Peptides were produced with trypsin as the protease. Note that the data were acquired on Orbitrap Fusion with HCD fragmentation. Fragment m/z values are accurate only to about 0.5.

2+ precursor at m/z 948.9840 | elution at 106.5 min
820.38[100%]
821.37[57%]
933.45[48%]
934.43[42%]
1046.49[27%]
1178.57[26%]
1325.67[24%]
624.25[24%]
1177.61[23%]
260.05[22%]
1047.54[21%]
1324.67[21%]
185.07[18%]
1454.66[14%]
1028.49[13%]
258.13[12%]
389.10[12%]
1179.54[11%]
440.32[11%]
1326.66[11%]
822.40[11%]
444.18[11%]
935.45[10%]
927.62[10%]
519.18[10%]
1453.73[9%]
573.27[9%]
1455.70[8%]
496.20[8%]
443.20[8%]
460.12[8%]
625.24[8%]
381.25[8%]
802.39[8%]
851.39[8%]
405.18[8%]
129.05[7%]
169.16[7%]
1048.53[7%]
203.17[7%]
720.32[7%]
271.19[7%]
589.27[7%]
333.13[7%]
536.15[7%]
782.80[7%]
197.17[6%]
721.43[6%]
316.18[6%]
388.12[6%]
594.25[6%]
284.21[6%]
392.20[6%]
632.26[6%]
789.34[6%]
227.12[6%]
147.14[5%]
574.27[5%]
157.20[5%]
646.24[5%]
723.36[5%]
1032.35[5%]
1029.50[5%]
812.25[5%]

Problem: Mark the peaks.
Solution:
147.14	y1 +K
381.25	y3 +SF
496.20	y4 +D
624.25	y6 +GA
723.36	y7 +V
820.38	y8 +P
933.45	y9 +L
1046.49	y10 +I
1177.61	y11 +M
589.27	y11 2+
1324.67	y12 +F
1453.73	y13 +E
185.07	b2 +LA
316.18	b3 +M
444.18	b4 +Q
573.27	b5 +E
720.32	b6 +F
851.39	b7 +M
129.05	y1-H2O
802.39	y8-H2O
1028.49	y10-H2O
157.20	a2
625.24	y6 isotope
821.37	y8 isotope
1047.54	y10 isotope

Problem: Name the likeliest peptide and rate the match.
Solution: LAMQEFMILPVGADSFK
Confidence: 0.99